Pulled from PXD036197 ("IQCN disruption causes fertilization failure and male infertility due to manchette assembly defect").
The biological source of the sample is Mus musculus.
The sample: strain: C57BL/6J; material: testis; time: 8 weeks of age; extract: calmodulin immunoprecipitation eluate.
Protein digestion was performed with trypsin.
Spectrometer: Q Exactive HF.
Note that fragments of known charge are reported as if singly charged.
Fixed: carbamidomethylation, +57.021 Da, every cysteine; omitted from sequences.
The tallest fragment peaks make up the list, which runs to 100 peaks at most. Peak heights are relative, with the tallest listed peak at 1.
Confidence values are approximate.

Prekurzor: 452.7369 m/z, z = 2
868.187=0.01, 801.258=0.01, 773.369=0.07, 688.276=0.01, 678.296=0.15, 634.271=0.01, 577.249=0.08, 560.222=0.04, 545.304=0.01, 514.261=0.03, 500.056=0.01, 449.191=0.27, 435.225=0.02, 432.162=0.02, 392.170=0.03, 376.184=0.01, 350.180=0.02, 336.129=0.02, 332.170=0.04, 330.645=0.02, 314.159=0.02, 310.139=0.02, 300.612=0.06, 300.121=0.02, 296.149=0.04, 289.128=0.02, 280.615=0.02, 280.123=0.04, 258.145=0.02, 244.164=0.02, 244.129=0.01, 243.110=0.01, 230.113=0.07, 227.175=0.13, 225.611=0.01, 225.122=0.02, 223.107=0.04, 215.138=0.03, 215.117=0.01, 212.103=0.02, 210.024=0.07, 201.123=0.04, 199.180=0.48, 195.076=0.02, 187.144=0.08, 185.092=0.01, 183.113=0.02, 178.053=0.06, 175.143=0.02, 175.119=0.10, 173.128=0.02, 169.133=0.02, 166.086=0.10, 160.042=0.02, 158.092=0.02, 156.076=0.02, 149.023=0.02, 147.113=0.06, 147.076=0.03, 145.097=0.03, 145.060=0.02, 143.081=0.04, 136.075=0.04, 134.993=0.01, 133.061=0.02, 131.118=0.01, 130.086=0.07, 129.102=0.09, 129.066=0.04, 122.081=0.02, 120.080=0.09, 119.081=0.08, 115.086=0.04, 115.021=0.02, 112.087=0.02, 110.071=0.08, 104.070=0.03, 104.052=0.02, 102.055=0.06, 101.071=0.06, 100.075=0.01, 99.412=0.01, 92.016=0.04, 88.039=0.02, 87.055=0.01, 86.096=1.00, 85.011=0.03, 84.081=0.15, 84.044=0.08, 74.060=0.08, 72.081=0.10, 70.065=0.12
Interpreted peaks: y1+ +R at 175.119; y3+ +GC at 392.170; y4+ +G at 449.191; y5+ +Q at 577.249; y5++ at 289.128; y6+ +T at 678.296; b2+ +LL at 227.175; y1-NH3+ at 158.092; y4-NH3+ at 432.162; y5-NH3+ at 560.222; y5-NH3++ at 280.615; y6-H2O++ at 330.645; y7-H2O+ at 773.369; a2+ at 199.180; int. LT-CO at 187.144; int. TQ-H2O at 212.103; int. LT at 215.138; int. TQ at 230.113; int. QGG at 243.110; imm T at 74.060; imm Q-NH3 at 84.044; imm L/I at 86.096; imm Q at 101.071; imm R-NH3 at 112.087
Top hit: LLTQGGCR
Confidence: almost certain
Share of listed intensity explained: 55%
Bond coverage: 5 of 7
From protein: Espin (Espn, Q9ET47)
Location: 89-96
Measured neutral mass: 903.459 Da
Termini: one end was not made by the enzyme
Residues the ladder does not order: G6-C7